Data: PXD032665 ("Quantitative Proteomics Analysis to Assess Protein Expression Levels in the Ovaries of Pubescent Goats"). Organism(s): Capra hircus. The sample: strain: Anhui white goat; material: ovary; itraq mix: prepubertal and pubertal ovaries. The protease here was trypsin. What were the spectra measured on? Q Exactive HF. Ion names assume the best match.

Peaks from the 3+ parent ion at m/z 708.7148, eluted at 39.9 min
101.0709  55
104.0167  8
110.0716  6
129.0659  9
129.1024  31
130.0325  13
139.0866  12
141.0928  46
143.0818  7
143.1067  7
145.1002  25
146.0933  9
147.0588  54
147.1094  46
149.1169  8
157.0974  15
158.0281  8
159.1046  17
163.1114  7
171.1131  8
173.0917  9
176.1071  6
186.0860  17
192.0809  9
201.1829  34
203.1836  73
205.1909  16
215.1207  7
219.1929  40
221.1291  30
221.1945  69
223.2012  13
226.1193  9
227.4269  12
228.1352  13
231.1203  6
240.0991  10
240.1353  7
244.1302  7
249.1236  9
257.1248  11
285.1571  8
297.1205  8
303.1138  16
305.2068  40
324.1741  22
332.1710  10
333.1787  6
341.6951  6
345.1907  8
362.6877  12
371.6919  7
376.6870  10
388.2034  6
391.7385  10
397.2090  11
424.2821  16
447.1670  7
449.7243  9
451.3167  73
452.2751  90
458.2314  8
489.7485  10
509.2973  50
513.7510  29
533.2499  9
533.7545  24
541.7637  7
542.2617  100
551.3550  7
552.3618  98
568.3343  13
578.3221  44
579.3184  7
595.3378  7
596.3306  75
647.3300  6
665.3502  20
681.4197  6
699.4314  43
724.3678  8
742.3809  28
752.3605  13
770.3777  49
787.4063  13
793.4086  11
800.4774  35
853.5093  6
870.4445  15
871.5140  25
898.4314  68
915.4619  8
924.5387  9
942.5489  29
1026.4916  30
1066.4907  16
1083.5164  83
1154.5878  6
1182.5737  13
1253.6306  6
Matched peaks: 101.07 [immonium Q]; 129.10 [internal GV-CO]; 143.08 [internal AA]; 157.10 [internal GV]; 171.11 [internal VA]; 173.09 [internal AT]; 186.09 [internal QG]; 221.13 [internal TF-CO]; 228.14 [internal GVA]; 249.12 [internal TF]; 257.12 [internal QQ]; 391.74 [y4-H2O 2+]; 424.28 [a1]; 451.32 [y1]; 452.28 [b1]; 509.30 [b2]; 552.36 [y2]; 568.33 [a3]; 578.32 [b3-H2O]; 596.33 [b3]; 681.42 [y3-H2O]; 699.43 [y3]; 742.38 [a4]; 752.36 [b4-H2O]; 770.38 [b4]; 800.48 [y4]; 853.51 [y5-H2O]; 870.44 [a5]; 871.51 [y5]; 898.43 [b5]; 924.54 [y6-H2O]; 942.55 [y6]; 1026.49 [b6]; 1066.49 [b7-NH3]; 1083.52 [b7]; 1154.59 [a8]; 1182.57 [b8]; 1253.63 [b9]
Top candidate: [+304.2054]-FGSC[+71.0371]QQGVAATFTK[+304.2054] [very likely, 90%]
Modifications: an iTRAQ 8-plex tag on the N-terminus, propionamide on C4 and an iTRAQ 8-plex tag on K14; Calculated monoisotopic mass: 2123.1295 Da; Mass error: -3.3 ppm; Explained intensity: 52%; Bonds covered: 13 of 13; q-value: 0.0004; Precursor neutral mass: 2123.123 Da